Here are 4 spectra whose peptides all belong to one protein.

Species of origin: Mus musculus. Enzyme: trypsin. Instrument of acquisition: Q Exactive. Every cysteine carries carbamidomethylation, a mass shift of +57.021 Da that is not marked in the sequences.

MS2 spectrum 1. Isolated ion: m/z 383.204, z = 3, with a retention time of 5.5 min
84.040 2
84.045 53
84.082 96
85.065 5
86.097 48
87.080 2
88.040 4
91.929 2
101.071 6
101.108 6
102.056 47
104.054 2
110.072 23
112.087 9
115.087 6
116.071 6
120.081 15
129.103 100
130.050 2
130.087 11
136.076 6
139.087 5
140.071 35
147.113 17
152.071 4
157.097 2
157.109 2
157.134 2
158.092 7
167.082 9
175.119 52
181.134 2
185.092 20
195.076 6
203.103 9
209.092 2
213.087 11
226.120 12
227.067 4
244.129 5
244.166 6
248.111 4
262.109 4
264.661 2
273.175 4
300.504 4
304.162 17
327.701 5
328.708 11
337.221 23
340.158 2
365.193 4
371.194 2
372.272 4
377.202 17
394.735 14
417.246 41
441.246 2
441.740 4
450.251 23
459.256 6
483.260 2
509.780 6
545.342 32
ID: ETEDKKLER, probability 99%
Matched peaks: y1 +R at 175.119 | y2 +E at 304.162 | y3 +L at 417.246 | y4 +K at 545.342 | y4++ at 273.175 | y5++ +K at 337.221 | y6++ +D at 394.735 | y7++ +E at 459.256 | y8++ +T at 509.780 | y1-H2O at 157.109 | y1-NH3 at 158.092 | y4-NH3++ at 264.661 | y5-NH3++ at 328.708 | y7-H2O++ at 450.251 | b2-H2O at 213.087 | a1 at 102.056 | a2 at 203.103 | precursor-H2O+++ at 377.202 | DK internal at 244.129 | imm. E-H2O at 84.045 | imm. K-NH3 at 84.082 | imm. L/I at 86.097 | imm. D at 88.040 | imm. K at 101.108 | imm. R-NH3 at 112.087

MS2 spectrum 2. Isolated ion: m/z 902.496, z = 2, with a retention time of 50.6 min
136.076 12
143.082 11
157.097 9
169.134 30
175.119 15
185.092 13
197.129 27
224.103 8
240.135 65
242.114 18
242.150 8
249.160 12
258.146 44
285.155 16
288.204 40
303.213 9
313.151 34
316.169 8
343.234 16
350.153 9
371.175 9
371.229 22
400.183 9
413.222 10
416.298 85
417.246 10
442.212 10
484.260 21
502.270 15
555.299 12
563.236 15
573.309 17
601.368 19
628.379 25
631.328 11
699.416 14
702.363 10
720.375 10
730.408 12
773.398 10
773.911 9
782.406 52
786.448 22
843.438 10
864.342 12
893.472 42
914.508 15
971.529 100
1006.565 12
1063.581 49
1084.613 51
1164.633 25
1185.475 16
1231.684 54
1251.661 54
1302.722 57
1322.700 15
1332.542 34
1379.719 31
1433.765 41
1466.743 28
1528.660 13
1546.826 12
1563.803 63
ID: ASVIMAFIGQSAPDIRK, probability 99%
Matched peaks: y2 +RK at 303.213 | y3 +I at 416.298 | y5 +PD at 628.379 | y6 +A at 699.416 | y7 +S at 786.448 | y8 +Q at 914.508 | y9 +G at 971.529 | y10 +I at 1084.613 | y11 +F at 1231.684 | y12 +A at 1302.722 | y13 +M at 1433.765 | b3 +ASV at 258.146 | b4 +I at 371.229 | b5 +M at 502.270 | b6 +A at 573.309 | b7 +F at 720.375 | b3-H2O at 240.135 | b5-H2O at 484.260 | b6-H2O at 555.299 | b7-H2O at 702.363 | a4 at 343.234 | IMA internal at 316.169 | MAF internal at 350.153

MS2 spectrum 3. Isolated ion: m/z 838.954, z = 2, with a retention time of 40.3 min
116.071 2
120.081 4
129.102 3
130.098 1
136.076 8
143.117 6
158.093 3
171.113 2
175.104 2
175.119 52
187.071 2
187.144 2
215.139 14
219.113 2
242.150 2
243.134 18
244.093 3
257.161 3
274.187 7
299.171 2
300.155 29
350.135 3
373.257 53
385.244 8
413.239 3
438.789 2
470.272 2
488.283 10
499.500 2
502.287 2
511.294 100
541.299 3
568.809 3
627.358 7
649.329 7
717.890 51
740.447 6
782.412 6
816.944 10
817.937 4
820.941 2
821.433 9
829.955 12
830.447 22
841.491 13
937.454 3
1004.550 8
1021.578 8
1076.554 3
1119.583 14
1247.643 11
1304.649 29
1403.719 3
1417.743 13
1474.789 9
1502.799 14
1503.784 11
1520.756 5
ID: IEGLQDYTIRDVVR, probability 99%
Matched peaks: y1 +R at 175.119 | y2 +V at 274.187 | y3 +V at 373.257 | y4 +D at 488.283 | y8 at 1021.578 | y8++ at 511.294 | y9++ +D at 568.809 | y12++ +GLQ at 717.890 | y13++ +E at 782.412 | b2 +IE at 243.134 | b3 +G at 300.155 | b4 +L at 413.239 | b5 +Q at 541.299 | b11 at 1304.649 | b12 +V at 1403.719 | b13 +V at 1502.799 | y1-NH3 at 158.093 | y2-NH3 at 257.161 | y4-H2O at 470.272 | y5-NH3 at 627.358 | y6-NH3 at 740.447 | y7-NH3 at 841.491 | y8-NH3 at 1004.550 | y8-H2O++ at 502.287 | y9-NH3 at 1119.583 | y10-NH3 at 1247.643 | y12-NH3 at 1417.743 | a2 at 215.139 | a4 at 385.244 | a13 at 1474.789 | precursor-H2O++ at 829.955 | precursor-NH3++ at 830.447 | GL-CO internal at 143.117 | GL internal at 171.113 | EG internal at 187.071 | LQ internal at 242.150 | QD internal at 244.093 | GLQ internal at 299.171 | imm. Y at 136.076

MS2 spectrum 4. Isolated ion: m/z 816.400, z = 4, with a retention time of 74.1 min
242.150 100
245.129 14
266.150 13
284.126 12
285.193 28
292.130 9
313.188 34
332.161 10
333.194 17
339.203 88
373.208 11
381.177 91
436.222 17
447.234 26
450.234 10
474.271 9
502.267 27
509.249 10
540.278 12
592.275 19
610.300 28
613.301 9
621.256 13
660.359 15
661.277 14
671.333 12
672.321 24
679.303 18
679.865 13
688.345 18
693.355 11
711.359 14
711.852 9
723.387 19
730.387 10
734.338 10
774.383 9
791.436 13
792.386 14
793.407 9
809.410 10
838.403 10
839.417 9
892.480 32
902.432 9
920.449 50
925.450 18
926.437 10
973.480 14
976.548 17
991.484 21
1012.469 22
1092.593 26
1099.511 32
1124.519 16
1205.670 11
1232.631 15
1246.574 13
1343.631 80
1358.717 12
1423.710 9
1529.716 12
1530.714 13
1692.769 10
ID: AIGAPPADPNSLQPLQYWPFSSSDLYNWK, probability 99%
Matched peaks: y2 +WK at 333.194 | y3 +N at 447.234 | y4 +Y at 610.300 | y5 +L at 723.387 | y6 +D at 838.403 | y7 +S at 925.450 | y8 +S at 1012.469 | y9 +S at 1099.511 | y10 +F at 1246.574 | y11 +P at 1343.631 | y11++ at 672.321 | y12 +W at 1529.716 | y13 +Y at 1692.769 | b3 +AIG at 242.150 | b4 +A at 313.188 | b8 at 693.355 | b11 +PNS at 991.484 | b13 +LQ at 1232.631 | y27-H2O++ at 1530.714 | b11-H2O at 973.480 | a4 at 285.193 | APP internal at 266.150 | PAD internal at 284.126 | PFS internal at 332.161 | LQP internal at 339.203 | PPAD internal at 381.177 | PLQY internal at 502.267 | PNSLQ internal at 540.278 | PPADPN internal at 592.275 | PFSSSD internal at 621.256 | PLQYW internal at 688.345

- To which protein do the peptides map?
  LOC72520 protein (LOC72520, Q811J2).

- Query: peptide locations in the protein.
  AIGAPPADPNSLQPLQYWPFSSSDLYNWK (259-287), ASVIMAFIGQSAPDIRK (439-455), IEGLQDYTIRDVVR (460-473), ETEDKKLER (483-491).

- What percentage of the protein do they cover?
  69 of its 496 residues (14%).